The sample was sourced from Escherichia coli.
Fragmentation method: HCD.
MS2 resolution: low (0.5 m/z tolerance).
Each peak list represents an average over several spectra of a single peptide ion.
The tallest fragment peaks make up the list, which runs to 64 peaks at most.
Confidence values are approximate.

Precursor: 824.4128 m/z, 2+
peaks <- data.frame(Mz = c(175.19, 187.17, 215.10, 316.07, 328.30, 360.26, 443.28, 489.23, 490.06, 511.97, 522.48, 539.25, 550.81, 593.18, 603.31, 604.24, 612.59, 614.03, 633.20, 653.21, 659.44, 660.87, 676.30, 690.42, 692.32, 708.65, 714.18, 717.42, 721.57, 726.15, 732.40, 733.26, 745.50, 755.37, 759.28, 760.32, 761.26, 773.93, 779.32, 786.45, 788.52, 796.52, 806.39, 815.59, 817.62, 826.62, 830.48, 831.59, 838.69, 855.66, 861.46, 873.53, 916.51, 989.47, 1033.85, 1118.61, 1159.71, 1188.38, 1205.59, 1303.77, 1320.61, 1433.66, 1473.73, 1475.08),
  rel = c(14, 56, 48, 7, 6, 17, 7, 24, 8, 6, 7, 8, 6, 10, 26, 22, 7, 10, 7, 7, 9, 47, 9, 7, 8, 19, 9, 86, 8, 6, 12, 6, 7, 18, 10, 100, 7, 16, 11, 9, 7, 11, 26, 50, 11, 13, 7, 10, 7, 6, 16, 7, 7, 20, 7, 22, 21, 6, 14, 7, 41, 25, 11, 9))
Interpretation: TILDSEQEKDEGKR
Chance of being right: 99%
Mods: none; Backbone bonds with an ion: 11 of 13; Species: Escherichia coli
Peak assignments:
| m/z | ion |
|---|---|
| 175.19 | y1 |
| 360.26 | y3 |
| 489.23 | y4 |
| 732.40 | y6 |
| 861.46 | y7 |
| 989.47 | y8 |
| 1118.61 | y9 |
| 1205.59 | y10 |
| 603.31 | y10^2 |
| 1320.61 | y11 |
| 660.87 | y11^2 |
| 1433.66 | y12 |
| 717.42 | y12^2 |
| 773.93 | y13^2 |
| 215.10 | b2 |
| 328.30 | b3 |
| 443.28 | b4 |
| 659.44 | b6 |
| 916.51 | b8 |
| 1473.73 | b13 |
| 550.81 | y9-H2O^2 |
| 187.17 | a2 |
| 815.59 | precursor-H2O^2 |
| 490.06 | y4+i |
| 733.26 | y6+i |